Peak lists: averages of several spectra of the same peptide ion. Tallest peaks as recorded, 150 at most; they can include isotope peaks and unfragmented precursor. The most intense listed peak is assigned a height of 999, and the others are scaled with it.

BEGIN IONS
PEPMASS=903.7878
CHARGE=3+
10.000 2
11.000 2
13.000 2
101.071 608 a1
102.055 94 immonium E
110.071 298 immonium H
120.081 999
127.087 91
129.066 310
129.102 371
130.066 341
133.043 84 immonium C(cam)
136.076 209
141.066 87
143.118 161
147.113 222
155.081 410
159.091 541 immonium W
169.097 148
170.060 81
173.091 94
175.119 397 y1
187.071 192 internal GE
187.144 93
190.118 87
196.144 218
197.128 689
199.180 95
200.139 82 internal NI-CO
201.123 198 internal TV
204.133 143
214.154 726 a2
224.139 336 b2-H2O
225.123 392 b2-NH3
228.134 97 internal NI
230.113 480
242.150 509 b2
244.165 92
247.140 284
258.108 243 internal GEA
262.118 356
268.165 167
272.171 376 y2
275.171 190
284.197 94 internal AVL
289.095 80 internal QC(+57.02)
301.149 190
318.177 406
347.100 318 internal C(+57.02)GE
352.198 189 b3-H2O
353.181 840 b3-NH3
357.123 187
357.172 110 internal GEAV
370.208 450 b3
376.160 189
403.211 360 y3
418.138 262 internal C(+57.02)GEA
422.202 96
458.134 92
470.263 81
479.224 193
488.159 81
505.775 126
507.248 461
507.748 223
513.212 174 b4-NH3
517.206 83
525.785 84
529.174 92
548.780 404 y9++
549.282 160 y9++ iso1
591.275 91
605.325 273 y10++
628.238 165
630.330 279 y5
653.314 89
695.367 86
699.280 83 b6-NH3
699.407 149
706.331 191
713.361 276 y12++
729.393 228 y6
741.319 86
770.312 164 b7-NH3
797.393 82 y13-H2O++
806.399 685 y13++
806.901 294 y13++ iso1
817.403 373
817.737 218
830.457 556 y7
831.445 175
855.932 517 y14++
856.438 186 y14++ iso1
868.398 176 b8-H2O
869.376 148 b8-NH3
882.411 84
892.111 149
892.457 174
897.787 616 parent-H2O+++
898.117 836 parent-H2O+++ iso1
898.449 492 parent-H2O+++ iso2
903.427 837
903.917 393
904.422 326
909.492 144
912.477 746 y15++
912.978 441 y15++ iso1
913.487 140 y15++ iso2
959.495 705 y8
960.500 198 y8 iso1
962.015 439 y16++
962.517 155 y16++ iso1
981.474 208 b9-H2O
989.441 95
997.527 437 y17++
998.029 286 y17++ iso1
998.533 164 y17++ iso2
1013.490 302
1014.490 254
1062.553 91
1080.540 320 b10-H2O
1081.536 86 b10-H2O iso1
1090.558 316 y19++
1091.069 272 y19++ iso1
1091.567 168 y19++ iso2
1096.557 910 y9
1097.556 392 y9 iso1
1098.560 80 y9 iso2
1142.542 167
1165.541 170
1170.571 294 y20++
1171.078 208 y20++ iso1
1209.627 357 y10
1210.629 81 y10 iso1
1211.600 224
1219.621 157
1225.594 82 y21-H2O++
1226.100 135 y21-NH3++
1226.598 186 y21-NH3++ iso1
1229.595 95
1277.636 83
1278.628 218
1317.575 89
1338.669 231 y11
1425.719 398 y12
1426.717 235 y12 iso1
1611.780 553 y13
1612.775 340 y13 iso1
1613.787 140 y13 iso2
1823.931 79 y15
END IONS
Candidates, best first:
1. QLQC(+57.02)GEAVLVWSELHETVNIMPR: secure
Modified residues: carbamidomethylation on C4
Formula: C118H189N33O36S2

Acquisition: Material from Escherichia coli was analysed. Fragmented by HCD.